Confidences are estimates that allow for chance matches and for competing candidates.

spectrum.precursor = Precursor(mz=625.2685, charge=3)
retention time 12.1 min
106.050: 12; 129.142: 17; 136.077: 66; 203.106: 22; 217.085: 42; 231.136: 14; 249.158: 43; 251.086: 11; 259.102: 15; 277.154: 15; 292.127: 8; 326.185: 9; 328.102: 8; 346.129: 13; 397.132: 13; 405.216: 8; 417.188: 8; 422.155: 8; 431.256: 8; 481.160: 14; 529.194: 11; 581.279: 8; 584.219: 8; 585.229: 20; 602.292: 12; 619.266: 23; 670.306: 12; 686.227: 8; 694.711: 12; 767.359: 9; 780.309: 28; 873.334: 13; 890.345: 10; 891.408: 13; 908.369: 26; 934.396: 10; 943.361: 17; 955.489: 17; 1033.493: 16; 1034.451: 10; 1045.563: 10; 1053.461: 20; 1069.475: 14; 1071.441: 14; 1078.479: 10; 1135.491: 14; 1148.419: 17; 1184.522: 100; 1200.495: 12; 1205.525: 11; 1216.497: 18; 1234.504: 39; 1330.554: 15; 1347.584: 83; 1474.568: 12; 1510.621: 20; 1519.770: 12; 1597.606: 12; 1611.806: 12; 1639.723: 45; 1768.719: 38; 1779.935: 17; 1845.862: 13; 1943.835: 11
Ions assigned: 106.050 y1 +S; 1597.606 y13; 277.154 b2 +LY; 405.216 b3 +Q; 1069.475 b9; 1184.522 b10 +D; 1347.584 b11 +Y; 1510.621 b12 +Y; 1639.723 b13 +E; 1768.719 b14 +E; 217.085 y2-18; 346.129 y3-18; 1330.554 b11-17; 249.158 a2; 619.266 precursor-18^3; 292.127 YQ internal; 422.155 YEE internal; 136.077 Y immonium
Proposed sequence: LYQSKGYNDDYYEES (0.99)
Modified residues: none | Monoisotopic mass: 1872.7690 Da | Matched intensity: 47% | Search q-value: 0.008 | Source protein: Emerin (EMD, P50402) | Order not shown by the fragments: L1-Y2, S4-D9

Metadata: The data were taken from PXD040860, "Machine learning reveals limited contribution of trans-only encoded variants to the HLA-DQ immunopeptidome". The analysed material came from Homo sapiens. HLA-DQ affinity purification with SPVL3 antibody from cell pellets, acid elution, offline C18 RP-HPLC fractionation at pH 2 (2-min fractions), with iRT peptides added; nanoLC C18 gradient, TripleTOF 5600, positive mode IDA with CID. Recorded for this sample: run type: fraction series; material: HLA-homozygous B lymphoblastoid cells; medium: RPMI with 15% fetal bovine serum and sodium pyruvate; extract: HLA-DQ-bound peptides (SPVL3 antibody affinity eluate); fraction: RP-HPLC fraction 18. Measurement was carried out with no protease digestion. Spectra were acquired on TripleTOF 5600.